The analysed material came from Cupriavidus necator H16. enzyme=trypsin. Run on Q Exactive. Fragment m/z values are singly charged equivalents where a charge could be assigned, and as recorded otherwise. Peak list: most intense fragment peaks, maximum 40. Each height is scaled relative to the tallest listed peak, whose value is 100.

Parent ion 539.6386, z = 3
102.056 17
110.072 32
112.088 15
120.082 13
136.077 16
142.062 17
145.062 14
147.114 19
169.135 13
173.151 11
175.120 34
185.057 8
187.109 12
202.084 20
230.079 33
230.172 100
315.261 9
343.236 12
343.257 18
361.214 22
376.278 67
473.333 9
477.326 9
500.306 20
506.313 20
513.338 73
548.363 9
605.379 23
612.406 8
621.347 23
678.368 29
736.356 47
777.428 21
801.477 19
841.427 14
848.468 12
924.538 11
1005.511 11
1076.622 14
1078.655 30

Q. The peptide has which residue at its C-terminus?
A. K (lysine).

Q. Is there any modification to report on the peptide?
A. Yes, a TMT 6/10/11-plex tag on the N-terminus and a TMT 6/10/11-plex tag on K10.

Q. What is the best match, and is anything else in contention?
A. [TMT6plex]-IYDGPTEVHK[TMT6plex]
Confidence in the match: 0.99
Alternatives: none in contention

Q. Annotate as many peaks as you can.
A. immonium E at 102.06, immonium H at 110.07, immonium Y at 136.08, intact tag at 230.17, a1+ at 315.26, b1+ at 343.26, y1+ at 376.28, y2+ at 513.34, y3+ at 612.41, b3+ at 621.35, b4+ at 678.37, b7+ at 1005.51

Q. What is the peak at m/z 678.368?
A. At m/z 678.368: b4+, corresponding to the first 4 residues (IYDG), charge 1+.

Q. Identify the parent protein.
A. Acyl-CoA dehydrogenase (H16_B1826, Q0K066), residues 370 to 379.